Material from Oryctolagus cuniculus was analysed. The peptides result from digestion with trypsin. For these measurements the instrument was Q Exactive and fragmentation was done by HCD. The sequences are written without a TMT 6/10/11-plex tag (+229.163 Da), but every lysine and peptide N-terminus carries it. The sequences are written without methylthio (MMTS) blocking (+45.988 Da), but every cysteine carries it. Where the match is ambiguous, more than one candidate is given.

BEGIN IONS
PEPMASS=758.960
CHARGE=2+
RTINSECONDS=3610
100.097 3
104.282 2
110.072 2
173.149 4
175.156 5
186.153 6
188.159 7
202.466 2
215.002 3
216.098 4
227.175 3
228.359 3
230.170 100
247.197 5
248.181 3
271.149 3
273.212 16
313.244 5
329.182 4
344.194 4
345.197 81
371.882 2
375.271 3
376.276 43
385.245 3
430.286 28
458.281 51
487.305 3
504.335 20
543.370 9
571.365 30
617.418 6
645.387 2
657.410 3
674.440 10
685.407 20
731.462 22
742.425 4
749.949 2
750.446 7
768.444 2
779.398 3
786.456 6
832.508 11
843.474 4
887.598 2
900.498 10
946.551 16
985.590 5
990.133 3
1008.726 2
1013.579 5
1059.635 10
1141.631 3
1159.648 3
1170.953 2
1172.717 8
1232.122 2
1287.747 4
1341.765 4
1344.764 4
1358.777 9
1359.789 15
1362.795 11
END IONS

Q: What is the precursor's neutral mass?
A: It is 1515.905 Da, since (m/z − 1.00728) × 2 gives that value.

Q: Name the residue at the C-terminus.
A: K (lysine).

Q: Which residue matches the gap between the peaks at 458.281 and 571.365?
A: Here the gap is 113.084, a match for leucine or isoleucine (L/I) with its residue mass of 113.084.

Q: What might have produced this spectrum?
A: DLLNTGGLQK
Chance of being right: 99%
Competing matches: nothing close

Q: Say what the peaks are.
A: tag ion 230.170 | b1 345.197 | b2 458.281 | y1 376.276 | b3 571.365 | a2 430.286 | y5 731.462 | y2 504.335 | b4 685.407 | y7 946.551 | y6 832.508 | b7 900.498 | y8 1059.635 | y4 674.440 | a3 543.370 | y9 1172.717 | precursor-NH3²⁺ 750.446 | b5 786.456 | y3 617.418 | b8 1013.579 | a8 985.590 | int NT 216.098 | b6 843.474 | int LNT 329.182 | y2-NH3 487.305 | y4-NH3 657.410 | b9 1141.631 | int LL 227.175 | precursor-H2O²⁺ 749.949 | b5-H2O 768.444

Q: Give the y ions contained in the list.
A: y1, y2, y3, y4, y5, y6, y7, y8 and y9.

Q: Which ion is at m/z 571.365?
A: The signal at m/z 571.365 corresponds to b3, namely the first 3 residues (DLL), charge 1+.